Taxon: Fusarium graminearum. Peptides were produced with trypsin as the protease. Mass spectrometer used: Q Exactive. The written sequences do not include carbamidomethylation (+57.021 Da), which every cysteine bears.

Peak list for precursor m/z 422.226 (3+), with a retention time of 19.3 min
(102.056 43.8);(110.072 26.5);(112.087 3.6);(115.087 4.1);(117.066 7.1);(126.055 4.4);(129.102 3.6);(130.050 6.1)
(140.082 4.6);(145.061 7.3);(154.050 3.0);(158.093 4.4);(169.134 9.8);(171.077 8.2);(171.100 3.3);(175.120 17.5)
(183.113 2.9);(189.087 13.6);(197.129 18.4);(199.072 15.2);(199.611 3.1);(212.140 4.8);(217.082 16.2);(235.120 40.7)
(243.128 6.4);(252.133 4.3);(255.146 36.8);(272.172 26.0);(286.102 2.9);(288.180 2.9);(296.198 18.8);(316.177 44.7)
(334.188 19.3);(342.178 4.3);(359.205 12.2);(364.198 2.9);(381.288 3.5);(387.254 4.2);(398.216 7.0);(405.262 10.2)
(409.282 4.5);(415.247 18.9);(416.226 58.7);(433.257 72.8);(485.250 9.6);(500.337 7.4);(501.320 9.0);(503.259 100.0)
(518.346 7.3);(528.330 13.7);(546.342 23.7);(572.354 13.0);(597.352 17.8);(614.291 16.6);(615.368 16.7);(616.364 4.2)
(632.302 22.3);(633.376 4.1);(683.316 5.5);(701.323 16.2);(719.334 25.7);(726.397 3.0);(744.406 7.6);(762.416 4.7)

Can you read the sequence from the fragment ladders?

Precursor: m/z 422.226; charge: 3+; neutral mass: 1263.656 Da.

y ladder as read from the C-terminus, with water plus a proton (19.018) as the base:
y1 175.120: +156.102 = R
y2 272.172: +97.052 = P
y3 359.205: +87.033 = S
y4 416.226: +57.021 = G
y5 503.259: +87.033 = S
y6 632.302: +129.043 = E
y7 719.334: +87.032 = S
MH+ exceeds the last y ion by 545.33, corresponding to a stretch of undetermined residues

b series, N-terminal end first, starting from the mass of a proton (1.007):
b2 235.120: +234.113 = perhaps A + Y, or F + S, or H + P (order unknown)
b3 334.188: +99.068 = V
b4 433.257: +99.069 = V
b5 546.342: +113.085 = L/I
b6 633.376: +87.034 = S
b7 762.416: +129.040 = E

These singly charged ions give only part of the sequence: <gap 234.113>VVLSESGSPR. Any L could be I.

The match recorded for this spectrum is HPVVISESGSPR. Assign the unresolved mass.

234.113 Da is HP, whose residues add up to 234.112.
Peptide mass: 1263.657 Da (calculated).

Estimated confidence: near certain
Ions assigned: 102.056 Imm-E, 110.072 Imm-H, 112.087 Imm-R-NH3, 117.066 internal SG-CO, 145.061 internal SG, 158.093 y1-NH3, 169.134 internal PV-CO, 171.100 y3-H2O++, 175.120 y1, 189.087 internal SE-CO, 197.129 internal PV, 199.072 internal SE-H2O, 199.611 y4-H2O++, 217.082 internal SE, 235.120 b2, 243.128 y5-H2O++, 252.133 y5++, 255.146 y2-NH3, 272.172 y2, 296.198 internal PVV, 316.177 b3-H2O, 334.188 b3, 342.178 y3-NH3, 359.205 y3, 398.216 y4-H2O, 405.262 a4, 409.282 internal PVVI, 415.247 b4-H2O, 416.226 y4, 433.257 b4, 485.250 y5-H2O, 503.259 y5, 518.346 a5, 528.330 b5-H2O, 546.342 b5, 614.291 y6-H2O, 615.368 b6-H2O, 632.302 y6, 633.376 b6, 701.323 y7-H2O, 719.334 y7, 744.406 b7-H2O, 762.416 b7